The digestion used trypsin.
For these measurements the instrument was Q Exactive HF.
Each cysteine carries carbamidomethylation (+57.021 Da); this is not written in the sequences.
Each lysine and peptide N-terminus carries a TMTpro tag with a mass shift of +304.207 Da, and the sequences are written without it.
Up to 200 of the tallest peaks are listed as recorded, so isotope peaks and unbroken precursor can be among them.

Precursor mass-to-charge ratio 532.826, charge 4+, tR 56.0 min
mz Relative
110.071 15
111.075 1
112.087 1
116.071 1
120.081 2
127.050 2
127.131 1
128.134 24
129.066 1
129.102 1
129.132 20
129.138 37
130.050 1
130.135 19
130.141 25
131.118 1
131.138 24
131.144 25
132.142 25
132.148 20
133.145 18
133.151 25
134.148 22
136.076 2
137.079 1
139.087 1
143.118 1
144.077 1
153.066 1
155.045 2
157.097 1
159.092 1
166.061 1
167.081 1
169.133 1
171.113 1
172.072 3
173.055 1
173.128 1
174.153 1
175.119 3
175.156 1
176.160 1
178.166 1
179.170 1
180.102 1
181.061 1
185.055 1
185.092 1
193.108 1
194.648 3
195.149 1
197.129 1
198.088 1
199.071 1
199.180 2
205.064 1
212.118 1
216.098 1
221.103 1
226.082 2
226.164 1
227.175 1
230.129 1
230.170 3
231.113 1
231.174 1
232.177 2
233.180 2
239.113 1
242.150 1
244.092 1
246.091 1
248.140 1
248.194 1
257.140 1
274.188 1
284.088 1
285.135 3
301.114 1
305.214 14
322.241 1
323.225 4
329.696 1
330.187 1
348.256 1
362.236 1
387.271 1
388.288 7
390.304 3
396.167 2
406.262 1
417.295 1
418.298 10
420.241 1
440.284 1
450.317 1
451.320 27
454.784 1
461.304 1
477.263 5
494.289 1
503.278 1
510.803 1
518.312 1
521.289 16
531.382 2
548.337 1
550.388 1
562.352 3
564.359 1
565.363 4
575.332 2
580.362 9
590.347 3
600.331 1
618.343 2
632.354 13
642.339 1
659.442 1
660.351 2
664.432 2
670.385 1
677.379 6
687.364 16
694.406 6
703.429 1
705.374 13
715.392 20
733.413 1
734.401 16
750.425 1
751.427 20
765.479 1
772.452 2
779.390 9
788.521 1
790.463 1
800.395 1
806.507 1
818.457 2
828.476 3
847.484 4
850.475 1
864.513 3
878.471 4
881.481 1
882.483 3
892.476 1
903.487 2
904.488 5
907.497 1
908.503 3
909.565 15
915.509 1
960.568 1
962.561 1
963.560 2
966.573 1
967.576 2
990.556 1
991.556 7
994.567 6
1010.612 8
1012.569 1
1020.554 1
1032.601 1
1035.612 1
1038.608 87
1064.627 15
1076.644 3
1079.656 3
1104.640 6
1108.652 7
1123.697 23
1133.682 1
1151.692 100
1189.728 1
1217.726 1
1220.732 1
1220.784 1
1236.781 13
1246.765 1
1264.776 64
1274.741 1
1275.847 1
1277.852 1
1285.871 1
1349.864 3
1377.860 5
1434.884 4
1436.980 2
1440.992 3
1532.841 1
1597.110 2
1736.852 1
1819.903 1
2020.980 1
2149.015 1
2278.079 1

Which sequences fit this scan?
GDKELLIGNEK (0.99)

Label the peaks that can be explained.
451.320 [y1]; 226.164 [y1²⁺]; 580.362 [y2]; 694.406 [y3]; 751.427 [y4]; 864.513 [y5]; 362.236 [b1]; 477.263 [b2]; 909.565 [b3]; 1038.608 [b4]; 1151.692 [b5]; 1264.776 [b6]; 1377.860 [b7]; 1434.884 [b8]; 562.352 [y2-H2O]; 677.379 [y3-NH3]; 733.413 [y4-H2O]; 734.401 [y4-NH3]; 847.484 [y5-NH3]; 960.568 [y6-NH3]; 510.803 [b4-H2O²⁺]; 1133.682 [b5-H2O]; 1246.765 [b6-H2O]; 1010.612 [a4]; 1123.697 [a5]; 1236.781 [a6]; 1349.864 [a7]; 143.118 [IG-CO internal]; 144.077 [GN-CO internal]; 171.113 [IG internal]; 172.072 [GN internal]; 199.180 [LL-CO internal]; 216.098 [NE-CO internal]; 226.082 [NE-H2O internal]; 227.175 [LL internal]; 244.092 [NE internal]; 301.114 [GNE internal]; 548.337 [DK internal]; 788.521 [KELL internal]; 790.463 [DKEL internal]; 305.214 [whole tag]; 127.131 [reporter]; 128.134 [reporter]; 129.132 [reporter]; 129.138 [reporter]; 130.135 [reporter]; 130.141 [reporter]; 131.138 [reporter]; 131.144 [reporter]; 132.142 [reporter]; 132.148 [reporter]; 133.145 [reporter]; 133.151 [reporter]; 134.148 [reporter]

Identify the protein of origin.
Fibrinogen alpha chain (Fga, P06399), residues 381 to 391 (not unique: other genes encoding it, 1).